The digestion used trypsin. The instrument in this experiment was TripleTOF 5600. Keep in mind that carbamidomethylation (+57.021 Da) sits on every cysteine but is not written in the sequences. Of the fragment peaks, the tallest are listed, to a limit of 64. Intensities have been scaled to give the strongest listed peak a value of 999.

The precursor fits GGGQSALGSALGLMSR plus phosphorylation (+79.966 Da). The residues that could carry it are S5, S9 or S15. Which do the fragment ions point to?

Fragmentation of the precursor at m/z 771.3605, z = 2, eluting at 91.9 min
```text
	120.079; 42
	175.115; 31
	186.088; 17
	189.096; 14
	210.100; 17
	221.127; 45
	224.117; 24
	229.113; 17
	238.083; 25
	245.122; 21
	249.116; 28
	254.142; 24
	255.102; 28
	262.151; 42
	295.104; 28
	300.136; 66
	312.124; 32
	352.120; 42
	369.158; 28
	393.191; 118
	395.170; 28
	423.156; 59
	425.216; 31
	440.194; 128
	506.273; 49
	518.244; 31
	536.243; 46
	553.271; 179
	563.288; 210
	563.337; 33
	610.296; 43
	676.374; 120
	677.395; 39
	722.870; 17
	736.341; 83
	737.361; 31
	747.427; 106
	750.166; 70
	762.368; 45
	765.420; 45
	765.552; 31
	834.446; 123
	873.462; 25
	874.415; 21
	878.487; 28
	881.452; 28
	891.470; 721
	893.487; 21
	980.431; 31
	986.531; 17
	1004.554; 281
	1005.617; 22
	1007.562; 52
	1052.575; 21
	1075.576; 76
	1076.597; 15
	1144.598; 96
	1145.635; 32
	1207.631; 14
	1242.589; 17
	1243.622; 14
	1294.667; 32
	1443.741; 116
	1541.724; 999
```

The modification sits at S5, so the peptide is GGGQS[Phospho]ALGSALGLMSR. ion(s): y8 at 834.446, y9 at 891.470 and y10 at 1004.554 | fits: S5 | does not fit: S9. Agreement with y5 at 563.288, y9 at 891.470 and y10 at 1004.554 is found for S5 but not for S15.

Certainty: 0.99
Marked peaks:
int GQ: 186.088
y2-NH3: 245.122
y2: 262.151
y3: 393.191
b6-H3PO4: 440.194
y4: 506.273
b7-H3PO4: 553.271
y5: 563.288
b8-H3PO4: 610.296
y6: 676.374
y8: 834.446
y9-H2O: 873.462
b11-H3PO4: 881.452
y9: 891.470
y10-H2O: 986.531
y10: 1004.554
y11: 1075.576
y12-H3PO4: 1144.598
y12: 1242.589